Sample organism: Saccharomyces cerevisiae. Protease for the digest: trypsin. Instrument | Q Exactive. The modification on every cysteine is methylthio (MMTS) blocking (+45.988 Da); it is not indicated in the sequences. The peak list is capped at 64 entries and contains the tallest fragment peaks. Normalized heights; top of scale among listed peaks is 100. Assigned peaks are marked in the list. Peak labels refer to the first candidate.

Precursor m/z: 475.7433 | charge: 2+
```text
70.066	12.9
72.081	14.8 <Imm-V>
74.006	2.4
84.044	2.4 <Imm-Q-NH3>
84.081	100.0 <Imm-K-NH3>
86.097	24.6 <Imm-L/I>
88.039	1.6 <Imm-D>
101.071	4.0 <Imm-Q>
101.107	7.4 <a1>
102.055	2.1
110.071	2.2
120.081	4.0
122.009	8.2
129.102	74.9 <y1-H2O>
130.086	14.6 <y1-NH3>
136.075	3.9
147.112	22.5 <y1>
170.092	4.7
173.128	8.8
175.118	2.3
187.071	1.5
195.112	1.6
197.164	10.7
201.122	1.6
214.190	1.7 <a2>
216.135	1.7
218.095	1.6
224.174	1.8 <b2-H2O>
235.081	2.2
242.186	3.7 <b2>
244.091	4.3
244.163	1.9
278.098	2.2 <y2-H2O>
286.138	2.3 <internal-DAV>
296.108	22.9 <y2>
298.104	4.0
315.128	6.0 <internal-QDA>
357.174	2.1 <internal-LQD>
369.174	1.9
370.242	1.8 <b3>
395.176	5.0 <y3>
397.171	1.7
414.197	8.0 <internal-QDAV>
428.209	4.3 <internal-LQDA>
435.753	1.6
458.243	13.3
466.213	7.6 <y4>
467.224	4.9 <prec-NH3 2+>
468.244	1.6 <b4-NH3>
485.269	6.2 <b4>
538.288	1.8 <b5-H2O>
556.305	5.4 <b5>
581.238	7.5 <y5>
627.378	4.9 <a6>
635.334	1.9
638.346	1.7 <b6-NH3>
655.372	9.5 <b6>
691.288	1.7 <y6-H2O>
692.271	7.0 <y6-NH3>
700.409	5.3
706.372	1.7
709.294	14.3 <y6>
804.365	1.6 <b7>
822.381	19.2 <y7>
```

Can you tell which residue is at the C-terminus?
It is lysine (K).

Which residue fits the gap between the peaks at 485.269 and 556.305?
The residue matching the gap of 71.036 is alanine (A), residue mass 71.037.

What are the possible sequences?
KLQDAVCK [confident]